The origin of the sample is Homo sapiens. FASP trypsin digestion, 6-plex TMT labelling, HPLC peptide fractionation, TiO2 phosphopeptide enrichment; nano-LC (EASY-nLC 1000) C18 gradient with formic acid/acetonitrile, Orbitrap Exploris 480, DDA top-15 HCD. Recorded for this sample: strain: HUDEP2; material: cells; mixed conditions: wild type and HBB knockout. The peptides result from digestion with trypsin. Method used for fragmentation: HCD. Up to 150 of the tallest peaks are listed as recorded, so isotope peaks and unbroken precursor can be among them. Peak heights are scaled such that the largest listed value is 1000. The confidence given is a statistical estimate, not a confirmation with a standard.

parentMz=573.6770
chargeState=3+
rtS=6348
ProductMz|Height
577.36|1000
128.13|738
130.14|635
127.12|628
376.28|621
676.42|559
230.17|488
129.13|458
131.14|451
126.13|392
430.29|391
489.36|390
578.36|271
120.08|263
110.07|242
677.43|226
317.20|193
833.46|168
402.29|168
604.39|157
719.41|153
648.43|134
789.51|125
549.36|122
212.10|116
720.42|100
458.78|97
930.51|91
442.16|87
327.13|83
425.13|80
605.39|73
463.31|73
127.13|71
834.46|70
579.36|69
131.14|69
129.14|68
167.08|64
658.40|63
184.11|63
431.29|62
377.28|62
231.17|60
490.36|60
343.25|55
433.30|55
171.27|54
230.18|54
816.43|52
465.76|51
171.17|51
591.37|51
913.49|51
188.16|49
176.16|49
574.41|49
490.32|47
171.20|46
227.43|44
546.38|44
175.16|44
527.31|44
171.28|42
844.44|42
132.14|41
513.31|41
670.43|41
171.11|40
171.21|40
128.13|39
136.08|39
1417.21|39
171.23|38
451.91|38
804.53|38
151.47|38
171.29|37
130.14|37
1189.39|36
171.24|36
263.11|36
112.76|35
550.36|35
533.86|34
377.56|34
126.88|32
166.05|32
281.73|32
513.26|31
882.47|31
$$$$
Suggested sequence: [TMT6plex]-SIFVLPNDDLK[TMT6plex] - confident, 99%
Modifications: a TMT 6/10/11-plex tag on the N-terminus and a TMT 6/10/11-plex tag on K11; Chemical formula: C74[13C]8H133N15[15N]2O22; Calculated mass: 1718.0020 Da; Share of listed intensity explained: 82%; Bond coverage: 10 of 10; From protein: Nucleosome-remodeling factor subunit BPTF (BPTF, Q12830); Protein positions: 1845-1855; Taxon: Homo sapiens; Neutral mass: 1718.009 Da
Peaks accounted for:
120.08 Imm-F
126.13 reporter
127.12 reporter
127.13 reporter
128.13 reporter
128.13 reporter
129.13 reporter
129.14 reporter
130.14 reporter
130.14 reporter
131.14 reporter
131.14 reporter
132.14 reporter iso1
184.11 int. PN-CO
212.10 int. PN
230.17 intact tag
231.17 intact tag iso1
317.20 b1
327.13 int. PND
376.28 y1
377.28 y1 iso1
402.29 a2
430.29 b2
431.29 b2 iso1
442.16 int. PNDD
465.76 y6^2
489.36 y2
490.36 y2 iso1
549.36 a3
550.36 a3 iso1
577.36 b3
578.36 b3 iso1
579.36 b3 iso2
604.39 y3
605.39 y3 iso1
648.43 a4
676.42 b4
677.43 b4 iso1
719.41 y4
720.42 y4 iso1
789.51 b5
816.43 y5-NH3
833.46 y5
834.46 y5 iso1
913.49 y6-NH3
930.51 y6